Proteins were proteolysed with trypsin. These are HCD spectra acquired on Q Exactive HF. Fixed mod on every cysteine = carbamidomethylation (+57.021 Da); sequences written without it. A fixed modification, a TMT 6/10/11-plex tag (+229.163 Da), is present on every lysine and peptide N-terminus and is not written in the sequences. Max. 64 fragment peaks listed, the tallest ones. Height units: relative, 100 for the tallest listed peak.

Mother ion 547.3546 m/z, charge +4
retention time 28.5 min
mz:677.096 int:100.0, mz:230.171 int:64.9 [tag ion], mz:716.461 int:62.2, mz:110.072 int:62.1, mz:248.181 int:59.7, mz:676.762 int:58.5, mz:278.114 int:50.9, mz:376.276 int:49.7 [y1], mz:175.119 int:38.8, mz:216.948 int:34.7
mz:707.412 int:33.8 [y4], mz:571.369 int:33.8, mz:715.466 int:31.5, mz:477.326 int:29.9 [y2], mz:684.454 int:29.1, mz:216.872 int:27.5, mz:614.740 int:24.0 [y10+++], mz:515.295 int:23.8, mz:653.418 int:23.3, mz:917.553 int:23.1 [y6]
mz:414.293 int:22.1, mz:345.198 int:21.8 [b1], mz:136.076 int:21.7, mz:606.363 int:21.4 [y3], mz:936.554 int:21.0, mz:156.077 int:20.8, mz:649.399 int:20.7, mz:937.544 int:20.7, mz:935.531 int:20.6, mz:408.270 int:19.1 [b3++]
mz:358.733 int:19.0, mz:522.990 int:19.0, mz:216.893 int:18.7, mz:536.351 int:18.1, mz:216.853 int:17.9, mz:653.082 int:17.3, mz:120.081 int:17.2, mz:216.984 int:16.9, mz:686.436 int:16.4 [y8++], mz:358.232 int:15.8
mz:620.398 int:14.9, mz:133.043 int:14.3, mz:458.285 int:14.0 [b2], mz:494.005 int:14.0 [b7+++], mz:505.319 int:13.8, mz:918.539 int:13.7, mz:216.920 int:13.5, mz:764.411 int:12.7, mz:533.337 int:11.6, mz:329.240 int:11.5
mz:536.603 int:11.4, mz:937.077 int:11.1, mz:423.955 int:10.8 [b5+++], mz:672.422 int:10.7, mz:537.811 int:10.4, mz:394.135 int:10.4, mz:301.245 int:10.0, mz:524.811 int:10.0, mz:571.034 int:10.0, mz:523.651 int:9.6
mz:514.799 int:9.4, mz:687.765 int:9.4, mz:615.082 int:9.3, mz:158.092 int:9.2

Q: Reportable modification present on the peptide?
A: No modifications to list.

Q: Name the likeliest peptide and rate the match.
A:
1) DLKPKPITETK (0.99)

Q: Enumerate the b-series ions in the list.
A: b1, b2, b3, b5 and b7.